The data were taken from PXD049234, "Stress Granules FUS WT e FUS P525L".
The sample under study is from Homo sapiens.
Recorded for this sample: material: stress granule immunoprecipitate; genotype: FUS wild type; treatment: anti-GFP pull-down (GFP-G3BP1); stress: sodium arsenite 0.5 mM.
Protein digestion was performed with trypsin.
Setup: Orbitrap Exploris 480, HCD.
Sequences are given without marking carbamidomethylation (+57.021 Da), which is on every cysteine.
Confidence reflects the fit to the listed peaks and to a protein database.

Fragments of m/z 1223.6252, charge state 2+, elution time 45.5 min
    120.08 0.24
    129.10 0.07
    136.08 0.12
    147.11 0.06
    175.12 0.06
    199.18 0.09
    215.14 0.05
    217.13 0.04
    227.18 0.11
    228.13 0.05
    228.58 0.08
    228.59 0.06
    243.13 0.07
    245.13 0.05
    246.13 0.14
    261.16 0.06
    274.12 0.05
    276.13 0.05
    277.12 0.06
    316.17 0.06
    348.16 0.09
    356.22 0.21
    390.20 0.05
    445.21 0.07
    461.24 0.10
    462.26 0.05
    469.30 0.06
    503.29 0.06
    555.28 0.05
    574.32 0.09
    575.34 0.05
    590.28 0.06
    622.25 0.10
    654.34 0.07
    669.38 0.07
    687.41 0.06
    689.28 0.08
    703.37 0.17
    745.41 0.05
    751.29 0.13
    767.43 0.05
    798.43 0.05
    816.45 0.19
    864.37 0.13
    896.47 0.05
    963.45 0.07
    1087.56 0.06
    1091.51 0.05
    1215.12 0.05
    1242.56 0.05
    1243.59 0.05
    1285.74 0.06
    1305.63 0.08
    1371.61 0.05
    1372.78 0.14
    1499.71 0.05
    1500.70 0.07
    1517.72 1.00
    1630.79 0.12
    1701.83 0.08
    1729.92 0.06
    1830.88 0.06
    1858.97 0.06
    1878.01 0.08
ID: LLELFEAIPDTLQVLECGEEK
Conf.: confident
PTMs: only the fixed ones; Matched intensity: 65%; Bond coverage: 14 of 20; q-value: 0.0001; Taxon: Homo sapiens
Matched peaks:
120.08 → F immonium
129.10 → y_1-H2O
147.11 → y_1
199.18 → a_2
215.14 → internal TL
227.18 → b_2
228.13 → internal QV
243.13 → internal LE
261.16 → internal LF
277.12 → internal FE
348.16 → internal FEA
356.22 → b_3
390.20 → internal ELF
461.24 → internal LFEA
469.30 → b_4
503.29 → internal LELF
555.28 → internal PDTLQ
622.25 → y_5
654.34 → internal PDTLQV
745.41 → b_6
751.29 → y_6
798.43 → b_7-H2O
816.45 → b_7
864.37 → y_7
963.45 → y_8
1091.51 → y_9
1215.12 → precursor-NH3 2+
1305.63 → y_11
1499.71 → y_13-H2O
1500.70 → y_13-NH3
1517.72 → y_13
1630.79 → y_14
1701.83 → y_15
1830.88 → y_16